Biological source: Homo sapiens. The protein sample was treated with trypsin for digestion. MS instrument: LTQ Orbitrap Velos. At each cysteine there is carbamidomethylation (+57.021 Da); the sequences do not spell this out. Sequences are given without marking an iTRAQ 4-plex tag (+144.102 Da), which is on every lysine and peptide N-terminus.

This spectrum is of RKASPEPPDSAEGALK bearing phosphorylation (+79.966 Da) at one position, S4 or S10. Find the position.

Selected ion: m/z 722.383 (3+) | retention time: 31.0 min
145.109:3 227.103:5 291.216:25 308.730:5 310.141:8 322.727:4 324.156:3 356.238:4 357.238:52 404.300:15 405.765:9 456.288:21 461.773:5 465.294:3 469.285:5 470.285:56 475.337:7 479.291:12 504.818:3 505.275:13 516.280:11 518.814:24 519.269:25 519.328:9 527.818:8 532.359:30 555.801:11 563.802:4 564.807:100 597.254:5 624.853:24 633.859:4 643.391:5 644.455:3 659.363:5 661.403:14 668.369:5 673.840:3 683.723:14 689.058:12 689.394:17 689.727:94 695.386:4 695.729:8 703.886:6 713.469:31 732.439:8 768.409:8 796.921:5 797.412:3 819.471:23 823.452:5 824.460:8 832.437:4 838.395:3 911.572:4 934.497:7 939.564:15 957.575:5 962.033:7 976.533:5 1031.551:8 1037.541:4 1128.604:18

Judged by b6++ at 519.269, y10++ at 564.807 and y7 at 819.471, the fit is to S4 and not to S10. The residue carrying it is S4: RKAS[+79.9663]PEPPDSAEGALK.

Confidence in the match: very high, 99%
Annotation:
145.109 → whole tag
227.103 → internal PE
291.216 → y1
310.141 → internal PPD
322.727 → b3++
324.156 → internal PEP
357.238 → b4-H3PO4++
404.300 → y2
405.765 → b5-H3PO4++
470.285 → b6-H3PO4++
475.337 → y3
516.280 → y9++
518.814 → b7-H3PO4++
519.269 → b6++
532.359 → y4
555.801 → y10-H2O++
564.807 → y10++
597.254 → internal PPDSAE
624.853 → b9-H3PO4++
643.391 → y5-H2O
661.403 → y5
668.369 → b10-H3PO4++
673.840 → b9++
689.727 → prec-H3PO4+++
703.886 → b11-H3PO4++
713.469 → b4-H3PO4
732.439 → y6
768.409 → b12-H3PO4++
796.921 → b13-H3PO4++
797.412 → b13-H3PO4++ M+1
819.471 → y7
832.437 → b14-H3PO4++
934.497 → y8
939.564 → b6-H3PO4
1031.551 → y9
1037.541 → b6
1128.604 → y10